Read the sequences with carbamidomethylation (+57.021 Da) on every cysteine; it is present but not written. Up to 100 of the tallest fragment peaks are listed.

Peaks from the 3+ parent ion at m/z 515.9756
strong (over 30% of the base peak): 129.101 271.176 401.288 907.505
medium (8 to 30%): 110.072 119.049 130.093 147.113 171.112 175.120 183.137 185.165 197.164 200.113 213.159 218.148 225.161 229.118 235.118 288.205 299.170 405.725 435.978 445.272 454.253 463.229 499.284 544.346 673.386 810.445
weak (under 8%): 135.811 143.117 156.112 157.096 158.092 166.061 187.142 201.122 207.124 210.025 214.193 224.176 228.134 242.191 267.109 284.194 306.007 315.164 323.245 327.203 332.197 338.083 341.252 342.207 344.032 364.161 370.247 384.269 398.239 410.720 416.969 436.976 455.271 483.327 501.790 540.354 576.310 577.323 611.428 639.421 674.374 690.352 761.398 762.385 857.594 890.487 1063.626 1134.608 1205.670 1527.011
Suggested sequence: KLVAAGVPHEVLNAK [99%]
Mods: none | Calculated monoisotopic mass: 1544.9039 Da | Explained intensity: 53% | Protein match: Protein translocase subunit SecA 1 (secA1, Q97PD6) | Taxon: Streptococcus pneumoniae | Order not fixed by the main ion series: K1-L2
Ion assignments: 110.072 -> imm. H | 129.101 -> y1-H2O | 147.113 -> y1 | 201.122 -> y2-NH3 | 214.193 -> a2 | 218.148 -> y2 | 224.176 -> b2-H2O | 225.161 -> b2-NH3 | 228.134 -> internal AGV | 242.191 -> b2 | 284.194 -> internal LVA | 299.170 -> internal LNA | 315.164 -> y3-NH3 | 323.245 -> b3-H2O | 327.203 -> internal VLN | 332.197 -> y3 | 341.252 -> b3 | 364.161 -> internal PHE | 398.239 -> internal VLNA | 405.725 -> y7^2+ | 445.272 -> y4 | 454.253 -> y8^2+ | 463.229 -> internal VPHE | 483.327 -> b5 | 501.790 -> b10^2+ | 540.354 -> b6 | 544.346 -> y5 | 576.310 -> internal PHEVL | 611.428 -> a7 | 639.421 -> b7 | 673.386 -> y6 | 690.352 -> internal PHEVLN | 810.445 -> y7 | 890.487 -> y8-NH3 | 907.505 -> y8 | 1134.608 -> y11 | 1205.670 -> y12

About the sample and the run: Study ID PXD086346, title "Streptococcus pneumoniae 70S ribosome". The origin of the sample is Streptococcus pneumoniae TIGR4. The sample: strain: TIGR4; material: purified 70S ribosome; genotype: wild type; extract: in-gel trypsin digest, three gel slices. Cleavage enzyme: trypsin. The measurements were made on Q Exactive HF.